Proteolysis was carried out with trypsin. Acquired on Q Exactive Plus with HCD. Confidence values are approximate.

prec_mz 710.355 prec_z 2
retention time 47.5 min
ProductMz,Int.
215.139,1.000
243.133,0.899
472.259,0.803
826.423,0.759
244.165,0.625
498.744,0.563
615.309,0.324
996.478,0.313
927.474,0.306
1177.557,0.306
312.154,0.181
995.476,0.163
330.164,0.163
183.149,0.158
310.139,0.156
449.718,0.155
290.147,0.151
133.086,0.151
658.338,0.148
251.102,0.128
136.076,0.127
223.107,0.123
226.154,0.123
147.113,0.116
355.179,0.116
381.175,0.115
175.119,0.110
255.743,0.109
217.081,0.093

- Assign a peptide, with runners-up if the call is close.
  #1 LESYTPAWPMPK [0.99]

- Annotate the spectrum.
  imm. Y	136.076
y1	147.113
a2	215.139
internal ES	217.081
internal SY-CO	223.107
y2-H2O	226.154
b2	243.133
y2	244.165
internal SY	251.102
b3-H2O	312.154
b3	330.164
y4	472.259
y5	658.338
y7	826.423
y8	927.474
y10	1177.557